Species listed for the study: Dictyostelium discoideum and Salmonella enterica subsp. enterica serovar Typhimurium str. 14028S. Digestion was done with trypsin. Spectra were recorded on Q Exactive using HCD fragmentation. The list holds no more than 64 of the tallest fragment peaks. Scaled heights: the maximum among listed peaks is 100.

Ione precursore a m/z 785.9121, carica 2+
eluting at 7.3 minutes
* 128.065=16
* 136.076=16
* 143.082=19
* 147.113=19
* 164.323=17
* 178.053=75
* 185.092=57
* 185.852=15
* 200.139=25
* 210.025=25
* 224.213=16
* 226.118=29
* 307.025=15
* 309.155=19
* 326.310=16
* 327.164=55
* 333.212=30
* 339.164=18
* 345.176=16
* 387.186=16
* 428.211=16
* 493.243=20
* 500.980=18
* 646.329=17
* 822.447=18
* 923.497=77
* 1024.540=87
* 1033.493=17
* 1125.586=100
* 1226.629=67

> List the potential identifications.
* AATTTTTTTTSSISVK, probability 0.99

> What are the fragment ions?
{"1125.59": "y11", "1024.54": "y10", "923.50": "y9", "1226.63": "y12", "327.16": "b4-H2O", "333.21": "y3", "226.12": "b3-H2O", "143.08": "b2", "147.11": "y1", "822.45": "y8", "345.18": "b4", "428.21": "b5-H2O"}

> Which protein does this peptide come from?
Uncharacterized protein (pikH, Q54F55, Dictyostelium discoideum), residues 813 to 828.

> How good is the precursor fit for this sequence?
The calculated m/z equals 785.9121; accordingly, the error equals -0.1 ppm.